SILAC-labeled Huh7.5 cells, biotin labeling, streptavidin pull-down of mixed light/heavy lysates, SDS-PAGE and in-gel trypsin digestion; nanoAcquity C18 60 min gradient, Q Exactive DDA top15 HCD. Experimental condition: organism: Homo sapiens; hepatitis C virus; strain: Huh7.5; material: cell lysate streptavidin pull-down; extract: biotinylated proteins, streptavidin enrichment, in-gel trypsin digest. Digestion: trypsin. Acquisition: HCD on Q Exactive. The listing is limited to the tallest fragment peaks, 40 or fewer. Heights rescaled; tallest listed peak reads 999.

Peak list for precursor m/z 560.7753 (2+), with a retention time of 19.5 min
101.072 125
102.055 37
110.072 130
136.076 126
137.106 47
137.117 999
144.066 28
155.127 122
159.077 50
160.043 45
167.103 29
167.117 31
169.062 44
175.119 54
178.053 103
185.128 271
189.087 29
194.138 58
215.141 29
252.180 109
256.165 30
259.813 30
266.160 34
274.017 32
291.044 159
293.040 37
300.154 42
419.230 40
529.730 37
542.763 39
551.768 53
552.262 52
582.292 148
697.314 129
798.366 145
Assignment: EGK[Label:13C(6)15N(2)]TDYYAR[Label:13C(6)15N(4)]
Confidence: 99%
Could also be: none
Chemical formula: C36[13C]12H71N7[15N]6O17
Calculated mass: 1119.5316 Da
Share of listed intensity explained: 33%
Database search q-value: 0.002
Protein: Large ribosomal subunit protein uL18 (RPL5, P46777)
Residues: 25-33
Precursor neutral mass: 1119.536 Da
Order taken from the database: E1-K3
Peak identities:
185.128,y1
256.165,y2
419.230,y3
582.292,y4
697.314,y5
798.366,y6
167.117,y1-H2O
169.062,b2-H2O
102.055,a1
159.077,a2
551.768,p-H2O²⁺
552.262,p-NH3²⁺
136.076,immonium Y